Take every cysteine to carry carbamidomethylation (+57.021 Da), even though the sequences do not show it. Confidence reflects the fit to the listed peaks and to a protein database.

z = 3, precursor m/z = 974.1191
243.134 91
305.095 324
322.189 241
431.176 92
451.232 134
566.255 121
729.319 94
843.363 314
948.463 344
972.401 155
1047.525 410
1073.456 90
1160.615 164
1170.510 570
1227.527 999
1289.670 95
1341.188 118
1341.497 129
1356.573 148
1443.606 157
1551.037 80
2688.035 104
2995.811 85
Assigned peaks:
m/z 322.189: y2+ +FR
m/z 451.232: y3+ +E
m/z 566.255: y4+ +D
m/z 729.319: y5+ +Y
m/z 843.363: y6+ +N
m/z 972.401: y7+ +E
m/z 1073.456: y8+ +T
m/z 1170.510: y9+ +P
m/z 1227.527: y10+ +G
m/z 1356.573: y11+ +E
m/z 1443.606: y12+ +S
m/z 431.176: b4+
m/z 948.463: b8+
m/z 1047.525: b9+ +V
m/z 1160.615: b10+ +I
m/z 1289.670: b11+ +E
m/z 243.134: int. EI
Candidate sequences:
  LSDDFKEIVIESTSEGPTENYDEFR (confidence 0.99)
PTMs: none
Theoretical neutral mass: 2919.3298 Da
Mass error: +1.9 ppm
Share of listed intensity explained: 83%
Cleavages seen: 16 of 24
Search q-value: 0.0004
Source protein: Cofilin (SMACR_12757, A0A8S9A0L3)
Protein positions: 12-36
Organism: Sordaria macrospora
Order not fixed by the main ion series: L1-D4, F5-I8, S12-T13, F24-R25

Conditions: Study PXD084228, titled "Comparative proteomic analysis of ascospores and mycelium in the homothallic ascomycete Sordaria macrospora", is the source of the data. Origin (species): Sordaria macrospora. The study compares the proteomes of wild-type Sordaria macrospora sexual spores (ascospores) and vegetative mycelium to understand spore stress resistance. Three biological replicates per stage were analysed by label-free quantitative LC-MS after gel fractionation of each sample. Conditions of this sample: genotype: wild type; medium: SWG medium. The enzyme used for digestion was trypsin. MS/MS on Q Exactive HF, fragmentation by HCD.